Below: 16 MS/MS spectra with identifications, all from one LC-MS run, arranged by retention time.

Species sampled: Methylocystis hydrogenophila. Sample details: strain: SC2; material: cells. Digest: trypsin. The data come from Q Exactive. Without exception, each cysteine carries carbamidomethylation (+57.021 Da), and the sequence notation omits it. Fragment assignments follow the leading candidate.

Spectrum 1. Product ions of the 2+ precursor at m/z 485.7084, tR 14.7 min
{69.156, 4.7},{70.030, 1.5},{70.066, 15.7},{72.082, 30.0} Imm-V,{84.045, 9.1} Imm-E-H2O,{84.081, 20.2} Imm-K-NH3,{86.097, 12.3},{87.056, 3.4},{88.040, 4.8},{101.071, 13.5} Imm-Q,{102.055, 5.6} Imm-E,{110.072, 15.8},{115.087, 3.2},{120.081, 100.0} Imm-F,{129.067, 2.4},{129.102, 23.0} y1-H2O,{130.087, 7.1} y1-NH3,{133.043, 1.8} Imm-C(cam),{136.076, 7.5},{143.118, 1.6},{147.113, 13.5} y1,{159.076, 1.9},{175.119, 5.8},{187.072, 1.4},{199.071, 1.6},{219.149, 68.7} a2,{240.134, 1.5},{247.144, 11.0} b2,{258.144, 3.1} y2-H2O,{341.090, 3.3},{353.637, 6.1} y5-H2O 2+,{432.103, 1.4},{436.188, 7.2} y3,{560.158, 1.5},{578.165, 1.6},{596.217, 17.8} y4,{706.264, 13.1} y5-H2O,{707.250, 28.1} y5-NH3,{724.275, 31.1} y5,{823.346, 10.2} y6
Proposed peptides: {"FVQCCEK": "99%"}
Order not shown by the fragments: C5-E6

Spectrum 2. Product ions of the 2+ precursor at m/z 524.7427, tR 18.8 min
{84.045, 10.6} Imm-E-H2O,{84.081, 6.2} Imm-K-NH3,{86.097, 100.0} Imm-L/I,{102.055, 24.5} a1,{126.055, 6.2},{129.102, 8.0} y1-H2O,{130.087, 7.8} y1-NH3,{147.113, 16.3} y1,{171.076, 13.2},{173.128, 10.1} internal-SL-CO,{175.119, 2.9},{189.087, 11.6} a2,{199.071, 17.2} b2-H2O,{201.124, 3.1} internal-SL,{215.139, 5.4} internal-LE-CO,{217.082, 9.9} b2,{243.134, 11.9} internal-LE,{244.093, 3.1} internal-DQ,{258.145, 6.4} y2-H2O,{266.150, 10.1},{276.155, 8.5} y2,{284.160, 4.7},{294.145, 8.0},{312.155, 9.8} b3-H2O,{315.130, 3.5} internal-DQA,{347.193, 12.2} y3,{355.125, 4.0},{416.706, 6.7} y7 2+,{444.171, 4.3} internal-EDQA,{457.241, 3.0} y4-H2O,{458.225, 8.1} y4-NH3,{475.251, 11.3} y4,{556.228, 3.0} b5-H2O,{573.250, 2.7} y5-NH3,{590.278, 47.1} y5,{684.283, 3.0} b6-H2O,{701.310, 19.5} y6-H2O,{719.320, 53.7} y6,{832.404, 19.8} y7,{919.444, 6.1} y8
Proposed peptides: {"ESLEDQAEK": "99%"}
Order not shown by the fragments: none

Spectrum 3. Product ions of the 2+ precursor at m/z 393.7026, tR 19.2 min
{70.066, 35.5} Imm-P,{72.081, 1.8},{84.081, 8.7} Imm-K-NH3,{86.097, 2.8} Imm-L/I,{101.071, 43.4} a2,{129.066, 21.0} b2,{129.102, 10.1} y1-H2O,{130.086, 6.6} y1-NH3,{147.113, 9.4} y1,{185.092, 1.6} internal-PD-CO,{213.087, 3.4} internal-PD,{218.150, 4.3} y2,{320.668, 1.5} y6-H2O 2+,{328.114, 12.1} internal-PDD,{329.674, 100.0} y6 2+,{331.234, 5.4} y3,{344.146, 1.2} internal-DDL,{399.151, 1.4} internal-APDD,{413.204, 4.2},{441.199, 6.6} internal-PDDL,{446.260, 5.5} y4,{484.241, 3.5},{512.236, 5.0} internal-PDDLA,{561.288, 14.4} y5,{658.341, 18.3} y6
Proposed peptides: {"GAPDDLAK": "99%"}
Order not shown by the fragments: G1-A2

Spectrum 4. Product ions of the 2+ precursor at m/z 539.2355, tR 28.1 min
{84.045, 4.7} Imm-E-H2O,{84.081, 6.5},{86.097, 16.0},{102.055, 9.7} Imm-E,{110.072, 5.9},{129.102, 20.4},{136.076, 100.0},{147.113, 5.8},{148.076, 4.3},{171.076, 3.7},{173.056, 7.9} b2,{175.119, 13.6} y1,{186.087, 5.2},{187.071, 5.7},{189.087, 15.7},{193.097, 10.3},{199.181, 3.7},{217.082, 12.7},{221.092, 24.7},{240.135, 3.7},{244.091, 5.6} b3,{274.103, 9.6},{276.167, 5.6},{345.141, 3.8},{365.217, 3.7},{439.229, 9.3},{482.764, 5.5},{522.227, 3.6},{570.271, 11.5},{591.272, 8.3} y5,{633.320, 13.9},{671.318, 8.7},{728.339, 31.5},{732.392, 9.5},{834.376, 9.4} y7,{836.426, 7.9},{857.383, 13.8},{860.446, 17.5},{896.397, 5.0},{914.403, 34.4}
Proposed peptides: {"DGAGWEEASR": "90%"}
Order not shown by the fragments: D1-G2, G4-W5, E6-S9
Probably mixed in: SEGAVSIEER, 2+, precursor 538.76. Ions: b2 at 217.082 | b3 at 274.103 | b4 at 345.141 | y5 at 633.320 | y6 at 732.392 | y8 at 860.446

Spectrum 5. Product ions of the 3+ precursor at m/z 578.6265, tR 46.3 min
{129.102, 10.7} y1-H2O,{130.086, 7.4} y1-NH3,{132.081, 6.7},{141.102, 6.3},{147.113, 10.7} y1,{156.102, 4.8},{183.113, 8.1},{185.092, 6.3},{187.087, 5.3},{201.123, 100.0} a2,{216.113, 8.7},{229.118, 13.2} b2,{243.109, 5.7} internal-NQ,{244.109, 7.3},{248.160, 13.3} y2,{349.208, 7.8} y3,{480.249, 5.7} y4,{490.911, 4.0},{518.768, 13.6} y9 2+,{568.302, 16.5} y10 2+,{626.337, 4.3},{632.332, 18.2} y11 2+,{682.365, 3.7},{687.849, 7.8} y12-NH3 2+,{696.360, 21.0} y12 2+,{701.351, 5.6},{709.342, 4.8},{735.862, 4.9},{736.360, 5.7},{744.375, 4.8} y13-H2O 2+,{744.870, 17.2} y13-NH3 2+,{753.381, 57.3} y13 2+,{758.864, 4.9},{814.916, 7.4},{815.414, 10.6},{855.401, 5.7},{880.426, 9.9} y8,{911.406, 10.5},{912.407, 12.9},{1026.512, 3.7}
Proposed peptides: {"DLNQQVRPATMMTTK": "99%"}
Order not shown by the fragments: D1-L2, P8-M11

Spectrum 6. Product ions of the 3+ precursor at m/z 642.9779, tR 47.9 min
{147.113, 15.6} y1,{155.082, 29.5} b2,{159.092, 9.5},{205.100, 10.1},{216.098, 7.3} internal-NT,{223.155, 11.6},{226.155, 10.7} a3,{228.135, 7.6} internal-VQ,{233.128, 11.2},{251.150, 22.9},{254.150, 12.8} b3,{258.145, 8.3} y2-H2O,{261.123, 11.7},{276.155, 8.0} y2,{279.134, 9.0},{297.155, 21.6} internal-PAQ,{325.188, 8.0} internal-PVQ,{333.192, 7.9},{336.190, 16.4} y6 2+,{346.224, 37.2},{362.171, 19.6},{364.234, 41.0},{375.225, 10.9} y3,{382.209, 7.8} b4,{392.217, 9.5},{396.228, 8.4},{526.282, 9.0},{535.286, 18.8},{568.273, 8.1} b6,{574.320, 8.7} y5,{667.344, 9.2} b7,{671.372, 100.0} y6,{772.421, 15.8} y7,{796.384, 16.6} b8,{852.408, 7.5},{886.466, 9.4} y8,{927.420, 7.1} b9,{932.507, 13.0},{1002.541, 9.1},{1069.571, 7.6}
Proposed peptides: {"GPVQADVEMNNTPAQVEK": "99%"}
Order not shown by the fragments: G1-P2, A5-D6, A14-Q15

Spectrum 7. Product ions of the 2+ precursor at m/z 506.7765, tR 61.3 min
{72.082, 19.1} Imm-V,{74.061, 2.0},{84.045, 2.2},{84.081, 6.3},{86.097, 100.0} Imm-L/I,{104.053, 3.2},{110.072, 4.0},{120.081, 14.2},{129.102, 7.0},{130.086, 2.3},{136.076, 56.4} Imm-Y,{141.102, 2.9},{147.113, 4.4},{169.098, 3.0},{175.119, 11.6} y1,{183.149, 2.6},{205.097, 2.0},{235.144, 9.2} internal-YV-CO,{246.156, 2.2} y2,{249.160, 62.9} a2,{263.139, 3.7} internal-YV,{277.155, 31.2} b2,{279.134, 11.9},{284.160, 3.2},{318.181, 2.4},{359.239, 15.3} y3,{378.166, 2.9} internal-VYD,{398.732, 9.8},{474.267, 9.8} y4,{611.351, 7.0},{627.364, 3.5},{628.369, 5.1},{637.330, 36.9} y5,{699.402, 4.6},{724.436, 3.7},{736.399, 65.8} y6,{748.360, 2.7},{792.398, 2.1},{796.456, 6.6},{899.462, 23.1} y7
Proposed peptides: {"IYVYDLAR": "99%"}
Order not shown by the fragments: none

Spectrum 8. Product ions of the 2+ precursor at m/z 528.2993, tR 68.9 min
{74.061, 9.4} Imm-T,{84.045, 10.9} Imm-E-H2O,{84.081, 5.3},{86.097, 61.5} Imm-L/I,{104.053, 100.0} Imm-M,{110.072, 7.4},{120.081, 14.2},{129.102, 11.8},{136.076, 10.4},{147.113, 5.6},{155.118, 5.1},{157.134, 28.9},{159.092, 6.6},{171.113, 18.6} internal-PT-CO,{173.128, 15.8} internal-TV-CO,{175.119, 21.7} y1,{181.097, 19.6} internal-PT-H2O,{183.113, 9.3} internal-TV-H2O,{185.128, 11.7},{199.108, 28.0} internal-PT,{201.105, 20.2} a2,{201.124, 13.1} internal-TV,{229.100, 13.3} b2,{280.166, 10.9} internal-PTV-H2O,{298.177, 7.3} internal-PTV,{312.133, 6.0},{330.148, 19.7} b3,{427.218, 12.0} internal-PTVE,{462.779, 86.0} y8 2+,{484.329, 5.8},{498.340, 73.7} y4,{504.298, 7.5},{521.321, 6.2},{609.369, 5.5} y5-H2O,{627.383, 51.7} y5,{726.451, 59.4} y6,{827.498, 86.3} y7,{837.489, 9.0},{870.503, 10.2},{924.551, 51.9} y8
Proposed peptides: {"MPTVEPLLR": "99%"}
Order not shown by the fragments: P6-L8

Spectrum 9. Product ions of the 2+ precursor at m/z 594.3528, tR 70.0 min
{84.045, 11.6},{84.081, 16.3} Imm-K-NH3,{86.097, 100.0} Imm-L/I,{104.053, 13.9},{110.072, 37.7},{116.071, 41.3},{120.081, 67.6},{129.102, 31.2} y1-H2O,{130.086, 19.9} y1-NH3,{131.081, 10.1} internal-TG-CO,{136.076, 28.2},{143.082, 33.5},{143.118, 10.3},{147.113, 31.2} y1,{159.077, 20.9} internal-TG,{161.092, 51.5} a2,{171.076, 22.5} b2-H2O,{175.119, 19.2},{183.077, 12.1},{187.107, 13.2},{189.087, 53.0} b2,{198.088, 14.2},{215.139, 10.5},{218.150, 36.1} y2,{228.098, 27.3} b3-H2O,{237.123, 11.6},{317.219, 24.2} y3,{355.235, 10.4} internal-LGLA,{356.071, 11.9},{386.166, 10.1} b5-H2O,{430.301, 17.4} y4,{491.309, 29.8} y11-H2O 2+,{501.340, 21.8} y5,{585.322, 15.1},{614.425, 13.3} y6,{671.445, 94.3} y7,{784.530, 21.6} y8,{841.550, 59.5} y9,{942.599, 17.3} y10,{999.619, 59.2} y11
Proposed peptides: {"STGTGLGLALVAK": "99%"}
Order not shown by the fragments: S1-T2

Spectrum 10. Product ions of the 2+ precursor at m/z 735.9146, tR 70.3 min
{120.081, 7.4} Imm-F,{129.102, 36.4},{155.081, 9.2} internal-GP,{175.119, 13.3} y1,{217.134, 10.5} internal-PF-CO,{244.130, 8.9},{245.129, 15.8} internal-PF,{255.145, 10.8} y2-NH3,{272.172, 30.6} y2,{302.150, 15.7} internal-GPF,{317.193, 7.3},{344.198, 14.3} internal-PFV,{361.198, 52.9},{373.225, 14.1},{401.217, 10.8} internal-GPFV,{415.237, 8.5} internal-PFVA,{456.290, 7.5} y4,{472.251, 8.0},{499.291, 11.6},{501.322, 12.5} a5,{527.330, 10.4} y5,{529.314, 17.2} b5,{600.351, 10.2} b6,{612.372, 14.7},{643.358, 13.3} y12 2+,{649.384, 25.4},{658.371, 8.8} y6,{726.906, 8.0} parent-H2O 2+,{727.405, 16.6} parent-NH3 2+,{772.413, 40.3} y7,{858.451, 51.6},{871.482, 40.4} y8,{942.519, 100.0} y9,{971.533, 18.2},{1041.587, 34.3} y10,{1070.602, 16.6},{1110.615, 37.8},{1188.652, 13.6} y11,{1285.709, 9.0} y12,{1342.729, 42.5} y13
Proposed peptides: {"KGPFVAVNMAAIPR": "99%"}
Order not shown by the fragments: A11-I12

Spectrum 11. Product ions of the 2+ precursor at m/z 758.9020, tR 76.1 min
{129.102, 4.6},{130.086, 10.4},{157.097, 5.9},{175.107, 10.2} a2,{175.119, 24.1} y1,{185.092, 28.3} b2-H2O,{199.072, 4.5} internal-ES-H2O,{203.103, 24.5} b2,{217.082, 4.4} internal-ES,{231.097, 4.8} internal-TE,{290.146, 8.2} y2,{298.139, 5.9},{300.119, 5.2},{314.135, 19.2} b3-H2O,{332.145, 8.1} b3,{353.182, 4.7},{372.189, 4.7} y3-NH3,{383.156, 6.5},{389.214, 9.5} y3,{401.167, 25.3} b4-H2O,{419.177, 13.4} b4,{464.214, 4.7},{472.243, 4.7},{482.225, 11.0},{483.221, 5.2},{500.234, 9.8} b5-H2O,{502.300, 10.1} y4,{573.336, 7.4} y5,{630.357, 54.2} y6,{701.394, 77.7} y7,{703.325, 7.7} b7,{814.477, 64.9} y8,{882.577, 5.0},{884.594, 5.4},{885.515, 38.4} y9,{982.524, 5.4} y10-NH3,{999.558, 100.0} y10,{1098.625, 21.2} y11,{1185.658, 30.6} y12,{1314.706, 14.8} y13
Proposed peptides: {"TTESVNALAGALVDR": "99%"}
Order not shown by the fragments: none

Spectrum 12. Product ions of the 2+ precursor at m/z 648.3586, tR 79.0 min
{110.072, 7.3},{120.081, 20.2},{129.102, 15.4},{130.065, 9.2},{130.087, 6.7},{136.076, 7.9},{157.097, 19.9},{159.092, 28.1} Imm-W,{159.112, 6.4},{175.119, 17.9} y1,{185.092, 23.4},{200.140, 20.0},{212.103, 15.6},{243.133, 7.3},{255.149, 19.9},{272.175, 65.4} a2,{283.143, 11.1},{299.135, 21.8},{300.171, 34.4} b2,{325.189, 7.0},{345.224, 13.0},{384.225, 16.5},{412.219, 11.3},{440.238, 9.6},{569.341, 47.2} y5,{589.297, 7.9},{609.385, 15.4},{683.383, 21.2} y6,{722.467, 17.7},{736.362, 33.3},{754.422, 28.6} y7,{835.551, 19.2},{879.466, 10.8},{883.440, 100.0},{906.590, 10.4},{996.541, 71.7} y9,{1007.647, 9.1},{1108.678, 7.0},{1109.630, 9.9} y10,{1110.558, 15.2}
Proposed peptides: {"WLLEANPPLSR": "99%"}
Order not shown by the fragments: L3-E4, P7-S10
Probably mixed in: SPNIFFEDVAR, 2+, precursor 647.82. Ions: b2 at 185.092 | b3 at 299.135 | y3 at 345.224 | b4 at 412.219 | y5 at 589.297 | y6 at 736.362 | y9 at 1110.558

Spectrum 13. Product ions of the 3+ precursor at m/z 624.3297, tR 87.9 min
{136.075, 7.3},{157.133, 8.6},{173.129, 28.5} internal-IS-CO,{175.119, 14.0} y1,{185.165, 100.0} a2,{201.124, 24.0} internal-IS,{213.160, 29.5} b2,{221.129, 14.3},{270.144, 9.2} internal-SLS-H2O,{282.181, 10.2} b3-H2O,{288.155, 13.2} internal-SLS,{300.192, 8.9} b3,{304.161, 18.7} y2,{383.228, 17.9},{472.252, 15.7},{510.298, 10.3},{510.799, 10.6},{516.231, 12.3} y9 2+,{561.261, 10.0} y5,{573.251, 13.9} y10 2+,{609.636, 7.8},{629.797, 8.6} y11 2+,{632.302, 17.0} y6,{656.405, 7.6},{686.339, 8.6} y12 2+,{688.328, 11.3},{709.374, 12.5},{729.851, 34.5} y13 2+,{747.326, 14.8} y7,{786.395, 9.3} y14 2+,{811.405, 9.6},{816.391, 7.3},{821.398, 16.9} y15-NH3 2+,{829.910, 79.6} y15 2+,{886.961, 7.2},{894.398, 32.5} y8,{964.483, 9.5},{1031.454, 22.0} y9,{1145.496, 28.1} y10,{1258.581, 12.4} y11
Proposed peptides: {"VISLSILNHFDAAGEER": "90%"}
Order not shown by the fragments: V1-I2, A13-E15

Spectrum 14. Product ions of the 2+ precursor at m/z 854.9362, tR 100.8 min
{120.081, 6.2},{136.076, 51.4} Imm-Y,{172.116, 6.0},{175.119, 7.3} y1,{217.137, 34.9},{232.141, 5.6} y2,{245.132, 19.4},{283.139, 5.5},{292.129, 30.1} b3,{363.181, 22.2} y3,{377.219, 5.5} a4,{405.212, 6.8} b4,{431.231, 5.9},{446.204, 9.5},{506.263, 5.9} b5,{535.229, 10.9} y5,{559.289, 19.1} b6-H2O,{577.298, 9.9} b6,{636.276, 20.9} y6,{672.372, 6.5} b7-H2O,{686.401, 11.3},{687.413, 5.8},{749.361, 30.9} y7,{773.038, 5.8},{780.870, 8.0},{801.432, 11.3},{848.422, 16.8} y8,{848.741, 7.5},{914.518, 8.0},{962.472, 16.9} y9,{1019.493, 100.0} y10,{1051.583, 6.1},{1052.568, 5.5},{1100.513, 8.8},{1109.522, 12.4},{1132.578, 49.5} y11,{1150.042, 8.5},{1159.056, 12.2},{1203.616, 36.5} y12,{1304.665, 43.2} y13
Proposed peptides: {"GAYLTALGNVLTGDMGR": "99%"}
Order not shown by the fragments: G1-Y3, G13-D14

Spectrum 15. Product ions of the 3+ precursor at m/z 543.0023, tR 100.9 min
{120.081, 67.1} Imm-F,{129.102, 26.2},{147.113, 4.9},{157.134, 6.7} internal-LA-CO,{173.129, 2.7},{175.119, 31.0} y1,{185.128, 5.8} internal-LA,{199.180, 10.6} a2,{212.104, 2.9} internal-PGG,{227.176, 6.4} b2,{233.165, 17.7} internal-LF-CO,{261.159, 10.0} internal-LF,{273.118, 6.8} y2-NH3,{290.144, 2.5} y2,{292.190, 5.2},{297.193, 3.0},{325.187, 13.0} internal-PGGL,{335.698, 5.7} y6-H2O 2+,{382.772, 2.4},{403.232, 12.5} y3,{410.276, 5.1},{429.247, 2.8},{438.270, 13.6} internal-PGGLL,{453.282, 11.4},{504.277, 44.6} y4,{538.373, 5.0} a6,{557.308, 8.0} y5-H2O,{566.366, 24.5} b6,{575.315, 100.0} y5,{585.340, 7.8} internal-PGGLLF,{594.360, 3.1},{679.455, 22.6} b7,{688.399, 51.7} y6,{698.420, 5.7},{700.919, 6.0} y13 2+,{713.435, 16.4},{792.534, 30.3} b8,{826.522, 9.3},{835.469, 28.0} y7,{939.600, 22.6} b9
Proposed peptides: {"LLKPGGLLFLATIDR": "99%"}
Order not shown by the fragments: K3-G6

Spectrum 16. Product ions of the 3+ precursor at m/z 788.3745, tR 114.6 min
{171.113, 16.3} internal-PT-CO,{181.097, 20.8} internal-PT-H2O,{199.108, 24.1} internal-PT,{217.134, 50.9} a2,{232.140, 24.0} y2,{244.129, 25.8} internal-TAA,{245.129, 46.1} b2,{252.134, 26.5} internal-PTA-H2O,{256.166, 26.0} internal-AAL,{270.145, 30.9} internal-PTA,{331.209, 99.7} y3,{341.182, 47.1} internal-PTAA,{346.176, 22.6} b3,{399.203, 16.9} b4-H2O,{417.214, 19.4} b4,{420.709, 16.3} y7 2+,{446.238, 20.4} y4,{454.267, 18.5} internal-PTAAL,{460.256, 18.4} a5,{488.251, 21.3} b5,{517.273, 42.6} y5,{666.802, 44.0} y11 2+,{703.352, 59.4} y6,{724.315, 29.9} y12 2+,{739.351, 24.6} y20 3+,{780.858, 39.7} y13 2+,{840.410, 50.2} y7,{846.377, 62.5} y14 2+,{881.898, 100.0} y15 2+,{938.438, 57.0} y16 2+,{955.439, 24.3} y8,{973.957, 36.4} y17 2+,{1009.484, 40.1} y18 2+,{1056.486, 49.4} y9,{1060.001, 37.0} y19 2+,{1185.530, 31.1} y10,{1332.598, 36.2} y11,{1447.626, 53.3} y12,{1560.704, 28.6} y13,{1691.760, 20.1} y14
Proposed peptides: {"FPTAALAMLDFETDHWADVGR": "99%"}
Order not shown by the fragments: G20-R21